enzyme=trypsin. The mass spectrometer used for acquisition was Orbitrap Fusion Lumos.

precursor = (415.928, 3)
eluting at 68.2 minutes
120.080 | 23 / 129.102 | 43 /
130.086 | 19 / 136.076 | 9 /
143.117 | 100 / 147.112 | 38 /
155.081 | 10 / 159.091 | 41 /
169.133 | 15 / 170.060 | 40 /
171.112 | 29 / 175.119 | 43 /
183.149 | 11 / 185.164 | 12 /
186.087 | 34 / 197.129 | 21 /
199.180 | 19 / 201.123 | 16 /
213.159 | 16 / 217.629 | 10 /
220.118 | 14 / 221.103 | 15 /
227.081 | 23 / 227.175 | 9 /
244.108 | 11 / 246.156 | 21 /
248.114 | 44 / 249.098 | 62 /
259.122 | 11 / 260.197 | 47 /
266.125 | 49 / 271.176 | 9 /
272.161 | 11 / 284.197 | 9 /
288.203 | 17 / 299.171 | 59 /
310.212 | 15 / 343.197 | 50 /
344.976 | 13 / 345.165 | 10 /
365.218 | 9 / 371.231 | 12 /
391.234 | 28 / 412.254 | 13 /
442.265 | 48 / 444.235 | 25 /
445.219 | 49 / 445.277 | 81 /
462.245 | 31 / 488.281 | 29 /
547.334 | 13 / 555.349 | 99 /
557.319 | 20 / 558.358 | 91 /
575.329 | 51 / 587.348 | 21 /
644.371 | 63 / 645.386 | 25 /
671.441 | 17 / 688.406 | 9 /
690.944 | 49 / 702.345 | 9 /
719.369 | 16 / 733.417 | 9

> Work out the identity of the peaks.
147.11 [y1+]; 260.20 [y2+]; 445.28 [y4+]; 558.36 [y5+]; 671.44 [y6+]; 266.13 [b2+]; 462.25 [b4+]; 575.33 [b5+]; 688.41 [b6+]; 129.10 [y1-H2O+]; 130.09 [y1-NH3+]; 371.23 [y3-NH3+]; 248.11 [b2-H2O+]; 249.10 [b2-NH3+]; 345.17 [b3-H2O+]; 444.24 [b4-H2O+]; 445.22 [b4-NH3+]; 557.32 [b5-H2O+]; 547.33 [a5+]; 284.20 [IIG internal]; 299.17 [IGQ internal]; 310.21 [PVL internal]; 412.25 [IIGQ internal]

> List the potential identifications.
QHPVLIIGQLK
Posterior probability: 0.99
Runners-up: none

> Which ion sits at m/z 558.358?
It is y5+ at m/z 558.358: the last 5 residues (IGQLK), charge 1+.